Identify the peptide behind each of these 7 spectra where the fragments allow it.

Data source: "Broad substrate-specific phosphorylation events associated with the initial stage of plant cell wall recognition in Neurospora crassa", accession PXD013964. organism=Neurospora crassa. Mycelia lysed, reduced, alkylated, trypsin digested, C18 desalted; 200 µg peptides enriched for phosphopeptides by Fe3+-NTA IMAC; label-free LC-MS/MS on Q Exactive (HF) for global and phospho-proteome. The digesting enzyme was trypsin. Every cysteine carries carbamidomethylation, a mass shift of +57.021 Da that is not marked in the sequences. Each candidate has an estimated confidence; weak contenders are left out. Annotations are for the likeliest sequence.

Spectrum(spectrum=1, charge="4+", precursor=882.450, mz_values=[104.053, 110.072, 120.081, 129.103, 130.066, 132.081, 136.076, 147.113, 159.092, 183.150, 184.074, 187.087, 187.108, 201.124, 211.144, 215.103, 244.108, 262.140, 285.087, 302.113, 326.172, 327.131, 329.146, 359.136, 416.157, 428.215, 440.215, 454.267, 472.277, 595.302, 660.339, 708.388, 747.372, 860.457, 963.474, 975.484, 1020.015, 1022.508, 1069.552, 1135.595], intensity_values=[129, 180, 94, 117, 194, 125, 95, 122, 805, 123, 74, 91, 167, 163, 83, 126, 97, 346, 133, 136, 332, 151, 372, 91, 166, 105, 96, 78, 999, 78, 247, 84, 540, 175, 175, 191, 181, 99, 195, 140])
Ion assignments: 147.113 y1; 262.140 y2; 472.277 y4; 660.339 y6; 747.372 y7; 860.457 y8; 975.484 y9; 215.103 b2; 329.146 b3; 428.215 b4; 1022.508 b9; 1135.595 b10; 963.474 b17++; 1020.015 b18++; 1069.552 b19++; 129.103 y1-H2O; 454.267 y4-H2O; 187.108 a2; 183.150 internal LP-CO; 201.124 internal IS; 211.144 internal LP; 244.108 internal GW; 302.113 internal WD; 326.172 internal PLD; 327.131 internal PND; 359.136 internal GWD; 416.157 internal GGWD; 440.215 internal PNDL; 595.302 internal PFHNV; 708.388 internal PFHNVL; 104.053 immonium M; 110.072 immonium H; 120.081 immonium F; 159.092 immonium W
Proposed peptide: DVNVPFHNVLPMVHPNDLVIGGWDISGMPLDK selected as M+1
Reliability: 90%
Mods: none; Matched intensity: 91%; Order not fixed by the main ion series: D1-V2, P5-V9, P11-D17, I20-W23, G27-M28, P29-L30

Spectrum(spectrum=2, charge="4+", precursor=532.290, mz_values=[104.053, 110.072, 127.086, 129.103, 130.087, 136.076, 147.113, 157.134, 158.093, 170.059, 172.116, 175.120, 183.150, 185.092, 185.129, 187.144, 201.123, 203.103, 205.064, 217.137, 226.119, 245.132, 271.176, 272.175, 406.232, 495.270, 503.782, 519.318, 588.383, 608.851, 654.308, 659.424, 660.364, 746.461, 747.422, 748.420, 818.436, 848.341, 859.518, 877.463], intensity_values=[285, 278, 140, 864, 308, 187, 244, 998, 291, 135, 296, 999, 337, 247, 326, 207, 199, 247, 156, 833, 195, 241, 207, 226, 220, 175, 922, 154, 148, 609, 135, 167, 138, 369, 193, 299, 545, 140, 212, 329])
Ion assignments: 175.120 y1; 272.175 y2; 503.782 y8++; 608.851 y10++; 406.232 y10+++; 654.308 b7; 158.093 y1-NH3; 495.270 y8-NH3++; 110.072 immonium H
Proposed peptide: AASHLSSPSAPLPQRPQQPR selected as M+1
Reliability: 70%
Next best: something unlisted (30%)

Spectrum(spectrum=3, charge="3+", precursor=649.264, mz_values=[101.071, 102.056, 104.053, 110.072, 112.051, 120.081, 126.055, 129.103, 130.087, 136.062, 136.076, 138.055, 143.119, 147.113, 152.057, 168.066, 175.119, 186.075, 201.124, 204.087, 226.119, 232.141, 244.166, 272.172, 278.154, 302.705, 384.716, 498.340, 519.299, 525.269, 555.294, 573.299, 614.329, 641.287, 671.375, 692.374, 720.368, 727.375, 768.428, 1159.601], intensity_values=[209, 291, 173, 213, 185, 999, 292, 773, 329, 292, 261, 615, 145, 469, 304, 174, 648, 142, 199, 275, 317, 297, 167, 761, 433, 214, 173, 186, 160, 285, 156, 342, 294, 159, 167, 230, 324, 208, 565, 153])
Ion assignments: 147.113 y1; 278.154 y2; 519.299 y5; 573.299 b5; 720.368 b6; 129.103 y1-H2O; 130.087 y1-NH3; 555.294 b5-H2O; 102.056 a1; 692.374 a6; 104.053 immonium M; 120.081 immonium F
Proposed peptide: ERLSSFAS[Phospho]DDS[Phospho]AAAVMK selected as M+1
Reliability: 90%
Mods: phosphorylation on S8 and phosphorylation on S11; Matched intensity: 37%; Order not fixed by the main ion series: E1-S5, A7-A12, A13-V15

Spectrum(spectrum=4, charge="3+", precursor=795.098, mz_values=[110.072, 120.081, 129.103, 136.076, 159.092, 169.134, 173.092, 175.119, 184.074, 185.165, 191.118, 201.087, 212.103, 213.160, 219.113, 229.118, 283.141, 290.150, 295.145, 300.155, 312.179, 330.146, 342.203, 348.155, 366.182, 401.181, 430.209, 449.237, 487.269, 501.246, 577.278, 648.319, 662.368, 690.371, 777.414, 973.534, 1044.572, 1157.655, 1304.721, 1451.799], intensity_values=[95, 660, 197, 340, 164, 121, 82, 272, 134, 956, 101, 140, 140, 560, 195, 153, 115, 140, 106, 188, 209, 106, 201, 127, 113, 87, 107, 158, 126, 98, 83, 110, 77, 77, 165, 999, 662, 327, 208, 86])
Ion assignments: 175.119 y1; 312.179 y2; 449.237 y3; 777.414 y6; 973.534 y8; 487.269 y8++; 1044.572 y9; 1157.655 y10; 1304.721 y11; 1451.799 y12; 213.160 b2; 342.203 b3; 185.165 a2; 173.092 internal TA; 191.118 internal AF-CO; 201.087 internal EA; 219.113 internal AF; 229.118 internal VE; 290.150 internal AFA; 295.145 internal FF; 300.155 internal VEA; 330.146 internal EAF-H2O; 348.155 internal EAF; 366.182 internal AFF; 110.072 immonium H; 120.081 immonium F
Proposed peptide: IVEAFAAGTAFFIAPVSQIHHR selected as M+1
Reliability: 99%
Mods: none; Matched intensity: 79%; Order not fixed by the main ion series: I1-V2, A4-A10, P15-V16, S17-I19

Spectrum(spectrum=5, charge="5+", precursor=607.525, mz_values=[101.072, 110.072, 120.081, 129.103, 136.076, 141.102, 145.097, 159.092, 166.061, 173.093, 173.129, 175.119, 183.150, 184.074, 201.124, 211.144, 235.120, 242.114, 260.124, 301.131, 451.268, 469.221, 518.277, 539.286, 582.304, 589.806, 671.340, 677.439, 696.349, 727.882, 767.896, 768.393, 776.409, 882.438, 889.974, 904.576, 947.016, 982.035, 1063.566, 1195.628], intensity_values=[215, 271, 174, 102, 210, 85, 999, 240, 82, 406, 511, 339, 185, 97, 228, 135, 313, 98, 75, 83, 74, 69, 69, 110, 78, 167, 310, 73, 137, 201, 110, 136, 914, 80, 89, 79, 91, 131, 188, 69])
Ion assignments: 175.119 y1; 539.286 y8++; 589.806 y9++; 671.340 y10++; 727.882 y11++; 776.409 y12++; 889.974 y14++; 982.035 y16++; 1063.566 y17++; 173.093 b2; 260.124 b3; 767.896 y12-NH3++; 242.114 b3-H2O; 145.097 a2; 173.129 internal SL-CO; 183.150 internal LP-CO; 201.124 internal SL; 211.144 internal LP; 235.120 internal PH; 301.131 internal HY; 469.221 internal PHYA; 518.277 internal YPTR; 582.304 internal PHYAL; 696.349 internal PHYALN; 110.072 immonium H; 120.081 immonium F; 136.076 immonium Y; 159.092 immonium W; 768.393 y12-NH3++ 13C
Proposed peptide: TASLLWPHYALNLPLYTHFTYPTRR selected as M+2
Reliability: 90%
Mods: none; Matched intensity: 87%; Order not fixed by the main ion series: T1-A2, L4-H8, A10-L11, N12-L13, H18-R24

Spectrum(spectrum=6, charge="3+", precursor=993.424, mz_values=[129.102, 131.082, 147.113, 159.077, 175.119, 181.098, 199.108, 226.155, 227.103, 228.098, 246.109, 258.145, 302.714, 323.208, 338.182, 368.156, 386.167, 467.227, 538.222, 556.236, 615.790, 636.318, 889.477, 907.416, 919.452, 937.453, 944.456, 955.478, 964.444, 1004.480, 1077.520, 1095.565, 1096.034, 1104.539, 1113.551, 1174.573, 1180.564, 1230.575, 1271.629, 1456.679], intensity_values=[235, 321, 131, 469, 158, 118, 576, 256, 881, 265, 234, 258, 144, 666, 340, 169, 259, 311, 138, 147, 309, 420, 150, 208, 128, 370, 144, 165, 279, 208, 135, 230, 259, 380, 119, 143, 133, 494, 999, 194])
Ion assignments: 175.119 y1; 338.182 y2; 467.227 y3; 907.416 y7; 964.444 y8; 1077.520 y9; 1174.573 y10; 1271.629 y11; 636.318 y11++; 159.077 b2; 246.109 b3; 955.478 y18-H3PO4++; 1104.539 y21-H3PO4++; 228.098 b3-H2O; 386.167 b5-H2O; 131.082 a2
Proposed peptide: SASGTST[Phospho]PNSGSSRPAT[Phospho]PPLGPVEDEYR selected as M+1
Reliability: 25%
Next best: SASGTST[Phospho]PNSGSS[Phospho]RPATPPLGPVEDEYR selected as M+1 (20%); SASGTST[Phospho]PNSGS[Phospho]SRPATPPLGPVEDEYR selected as M+1 (15%); SASGTS[Phospho]TPNSGSSRPAT[Phospho]PPLGPVEDEYR selected as M+1 (10%); something unlisted (30%)
The peaks do not settle the modification site.

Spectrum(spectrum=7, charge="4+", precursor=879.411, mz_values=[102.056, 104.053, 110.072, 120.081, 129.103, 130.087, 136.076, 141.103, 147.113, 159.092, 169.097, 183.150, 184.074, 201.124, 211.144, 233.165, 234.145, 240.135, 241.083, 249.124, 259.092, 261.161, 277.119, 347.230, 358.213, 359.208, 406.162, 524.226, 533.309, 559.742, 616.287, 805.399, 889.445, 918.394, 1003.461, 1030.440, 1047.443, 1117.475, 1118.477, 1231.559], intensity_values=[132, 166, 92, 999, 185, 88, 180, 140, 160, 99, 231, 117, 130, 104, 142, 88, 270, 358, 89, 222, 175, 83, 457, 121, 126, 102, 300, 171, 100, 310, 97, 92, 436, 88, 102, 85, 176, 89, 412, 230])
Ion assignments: 147.113 y1; 234.145 y2; 347.230 y3; 533.309 y4; 805.399 y13++; 889.445 y15++; 918.394 b8; 1047.443 b9; 524.226 b9++; 1118.477 b10; 559.742 b10++; 1231.559 b11; 616.287 b11++; 129.103 y1-H2O; 130.087 y1-NH3; 141.103 internal PA-CO; 169.097 internal PA; 201.124 internal LS; 233.165 internal LF-CO; 240.135 internal PAA; 241.083 internal EE-H2O; 249.124 internal FT; 259.092 internal EE; 261.161 internal LF; 277.119 internal FE; 406.162 internal FEE; 102.056 immonium E; 120.081 immonium F; 159.092 immonium W
Proposed peptide: DGPERESFEALFEEVPAAFTEQEKNEWLSK selected as M+2
Reliability: 90%
Mods: none; Matched intensity: 83%; Order not fixed by the main ion series: D1-F8, F12-V15, P16-A17, A18-E26